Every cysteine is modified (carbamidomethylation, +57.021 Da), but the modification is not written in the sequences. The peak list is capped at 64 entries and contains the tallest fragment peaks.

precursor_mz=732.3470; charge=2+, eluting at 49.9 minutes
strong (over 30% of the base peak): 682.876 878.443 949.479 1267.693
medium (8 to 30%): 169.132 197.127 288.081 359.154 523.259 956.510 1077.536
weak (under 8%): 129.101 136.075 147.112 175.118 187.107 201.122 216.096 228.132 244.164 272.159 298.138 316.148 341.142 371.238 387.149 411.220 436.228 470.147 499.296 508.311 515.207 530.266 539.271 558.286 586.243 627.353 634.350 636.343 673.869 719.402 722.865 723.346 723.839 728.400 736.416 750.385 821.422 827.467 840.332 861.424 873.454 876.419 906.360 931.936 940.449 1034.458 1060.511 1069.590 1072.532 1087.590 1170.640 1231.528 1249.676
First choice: DGDVQAGANLSFNR - 99%
Chemical formula: C60H94N20O23
Monoisotopic mass: 1462.6801 Da
Precursor mass error: -0.4 ppm
Share of listed intensity explained: 37%
Bond coverage: 10 of 13
Species: Homo sapiens
Observed mass: 1462.679 Da
Residues the ladder does not order: D1-D3, F12-N13
Marked peaks:
ion	m/z
y1 +R	175.118
y3 +FN	436.228
y4 +S	523.259
y5 +L	636.343
y6 +N	750.385
y7 +A	821.422
y8 +G	878.443
y9 +A	949.479
y10 +Q	1077.536
y10++	539.271
b3 +DGD	288.081
b4 +V	387.149
b5 +Q	515.207
b6 +A	586.243
y8-NH3	861.424
y10-NH3	1060.511
y10-H2O++	530.266
a4	359.154
Likely also present: VPPTLEVTQQPVR (2+), giving b2 197.127, y3 371.238, y4 499.296, b5 508.311, y5 627.353, y6 728.400, b7 736.416, y7 827.467, y8 956.510, y9 1069.590, y10 1170.640, y11 1267.693

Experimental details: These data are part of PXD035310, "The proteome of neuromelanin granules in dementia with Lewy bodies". Organism of origin: Homo sapiens. For digestion, trypsin was used. For these measurements the instrument was Orbitrap Fusion Lumos and fragmentation was done by HCD.